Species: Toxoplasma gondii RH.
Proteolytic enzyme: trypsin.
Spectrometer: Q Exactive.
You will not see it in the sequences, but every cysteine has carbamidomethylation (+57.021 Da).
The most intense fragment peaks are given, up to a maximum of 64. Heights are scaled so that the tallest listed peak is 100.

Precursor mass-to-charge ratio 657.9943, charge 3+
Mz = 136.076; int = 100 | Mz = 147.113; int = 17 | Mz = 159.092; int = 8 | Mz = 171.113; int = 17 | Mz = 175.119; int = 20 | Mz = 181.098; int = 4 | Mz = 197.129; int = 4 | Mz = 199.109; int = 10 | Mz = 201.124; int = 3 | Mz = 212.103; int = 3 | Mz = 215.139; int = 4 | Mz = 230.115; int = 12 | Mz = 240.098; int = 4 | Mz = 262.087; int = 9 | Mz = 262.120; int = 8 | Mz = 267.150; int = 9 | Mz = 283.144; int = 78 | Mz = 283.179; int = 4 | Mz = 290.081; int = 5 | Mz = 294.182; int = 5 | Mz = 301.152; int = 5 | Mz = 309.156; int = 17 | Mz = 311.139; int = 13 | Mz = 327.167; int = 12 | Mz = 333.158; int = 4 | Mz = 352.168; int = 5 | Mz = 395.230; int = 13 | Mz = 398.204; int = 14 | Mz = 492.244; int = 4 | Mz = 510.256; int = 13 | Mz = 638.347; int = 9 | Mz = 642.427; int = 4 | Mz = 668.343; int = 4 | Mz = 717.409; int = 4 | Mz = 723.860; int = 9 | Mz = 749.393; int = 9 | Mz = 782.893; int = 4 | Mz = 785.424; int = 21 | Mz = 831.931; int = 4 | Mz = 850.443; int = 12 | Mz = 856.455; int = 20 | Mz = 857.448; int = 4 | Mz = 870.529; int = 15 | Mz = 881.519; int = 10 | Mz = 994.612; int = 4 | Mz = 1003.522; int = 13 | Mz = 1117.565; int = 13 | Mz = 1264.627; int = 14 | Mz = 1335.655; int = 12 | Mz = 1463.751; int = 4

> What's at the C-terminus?
Lysine, written K.

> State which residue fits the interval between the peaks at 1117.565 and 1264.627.
The observed gap, 147.062, agrees with the residue mass of phenylalanine (F), 147.068.

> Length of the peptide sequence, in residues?
Residues: 16.

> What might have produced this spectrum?
YFPTQAFNFAFKDTFK
Chance of being right: 99%

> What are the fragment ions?
136.076 = immonium Y | 147.113 = y1 | 171.113 = int PT-CO | 181.098 = int PT-H2O | 199.109 = int PT | 212.103 = int TQ-H2O | 230.115 = int TQ | 262.120 = int FN | 283.144 = a2 | 294.182 = y2 | 301.152 = int TQA | 309.156 = int PTQ-H2O | 311.139 = b2 | 327.167 = int PTQ | 333.158 = int AFN | 395.230 = y3 | 398.204 = int PTQA | 492.244 = y4-H2O | 510.256 = y4 | 638.347 = y5 | 668.343 = y11^2+ | 723.860 = y12-NH3^2+ | 782.893 = y13^2+ | 785.424 = y6 | 856.455 = y7 | 1003.522 = y8 | 1117.565 = y9 | 1264.627 = y10 | 1335.655 = y11 | 1463.751 = y12

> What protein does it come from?
ADP/ATP translocase (BN1205_001930, B9PRA8), residues 99 to 114.

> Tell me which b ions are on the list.
b2.

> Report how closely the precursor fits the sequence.
By calculation the m/z is 657.9928, which means an error of +2.2 ppm.